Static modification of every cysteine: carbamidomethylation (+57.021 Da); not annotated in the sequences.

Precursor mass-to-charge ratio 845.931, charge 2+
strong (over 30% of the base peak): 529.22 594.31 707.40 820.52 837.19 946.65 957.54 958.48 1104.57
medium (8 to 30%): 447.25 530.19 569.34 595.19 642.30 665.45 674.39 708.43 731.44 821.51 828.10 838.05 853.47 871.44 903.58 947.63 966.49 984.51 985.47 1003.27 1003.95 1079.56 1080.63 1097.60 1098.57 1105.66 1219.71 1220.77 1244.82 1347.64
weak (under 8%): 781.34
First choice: ETLQDFHLIFSNAR 99%
Molecular formula: C76H115N21O23
Monoisotopic mass: 1689.8475 Da
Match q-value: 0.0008
Source protein: Transcription regulatory protein SNF2 (SNF2, P22082)
Protein positions: 1615-1628
Neutral mass: 1689.847 Da
Annotation: 837.19 precursor-18^2+; 594.31 y5; 707.40 y6; 957.54 y8; 820.52 y7; 1104.57 y9; 958.48 y8 M+1; 1097.60 b9; 984.51 b8; 447.25 y4; 821.51 y7 M+1; 1219.71 y10; 1079.56 b9-18; 1105.66 y9 M+1; 569.34 b5-18; 1220.77 y10 M+1; 708.43 y6 M+1; 966.49 b8-18; 595.19 y5 M+1; 871.44 b7; 1098.57 b9 M+1; 674.39 y11^2+; 985.47 b8 M+1; 853.47 b7-18; 1080.63 b9-18 M+1; 1347.64 y11; 781.34 y13^2+

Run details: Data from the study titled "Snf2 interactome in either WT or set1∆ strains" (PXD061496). Sample organism: Saccharomyces cerevisiae. Conditions of this sample: material: Snf2-GFP affinity purification; extract: GFP nanobody pull-down, in-gel trypsin digest. The proteins had been digested by trypsin. Instrument: Orbitrap Fusion. Fragment m/z values are accurate only to about 0.5.